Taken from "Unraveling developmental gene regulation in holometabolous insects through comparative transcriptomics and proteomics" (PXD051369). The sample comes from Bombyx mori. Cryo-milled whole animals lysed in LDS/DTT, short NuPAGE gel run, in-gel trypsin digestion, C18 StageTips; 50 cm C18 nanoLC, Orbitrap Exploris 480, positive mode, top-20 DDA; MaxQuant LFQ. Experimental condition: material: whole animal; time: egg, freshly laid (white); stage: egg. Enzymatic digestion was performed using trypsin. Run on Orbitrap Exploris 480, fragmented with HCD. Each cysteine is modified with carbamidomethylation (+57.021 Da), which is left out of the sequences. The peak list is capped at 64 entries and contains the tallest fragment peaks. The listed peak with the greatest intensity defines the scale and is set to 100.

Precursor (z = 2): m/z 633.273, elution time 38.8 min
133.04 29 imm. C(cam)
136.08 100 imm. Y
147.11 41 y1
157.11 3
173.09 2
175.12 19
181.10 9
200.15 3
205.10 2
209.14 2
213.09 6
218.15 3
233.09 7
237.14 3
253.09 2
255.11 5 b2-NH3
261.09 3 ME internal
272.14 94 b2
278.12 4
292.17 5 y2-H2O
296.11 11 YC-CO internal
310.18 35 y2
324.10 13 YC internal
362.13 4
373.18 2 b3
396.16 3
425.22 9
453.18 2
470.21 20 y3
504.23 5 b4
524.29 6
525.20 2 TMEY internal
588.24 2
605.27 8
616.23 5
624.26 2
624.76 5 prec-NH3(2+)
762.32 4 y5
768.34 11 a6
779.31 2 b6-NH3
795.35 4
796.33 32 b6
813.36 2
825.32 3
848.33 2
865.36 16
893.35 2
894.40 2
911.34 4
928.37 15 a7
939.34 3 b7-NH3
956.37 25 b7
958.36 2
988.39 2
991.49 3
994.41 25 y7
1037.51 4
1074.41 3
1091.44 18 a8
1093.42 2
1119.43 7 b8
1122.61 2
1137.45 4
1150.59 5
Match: RN[Deamidated]TMEYCYK (very high)
Molecular formula: C53H80N14O18S2
Backbone bonds with an ion: 6 of 8
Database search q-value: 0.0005
Measured neutral mass: 1264.531 Da
Order not shown by the fragments: R1-N2, E5-Y6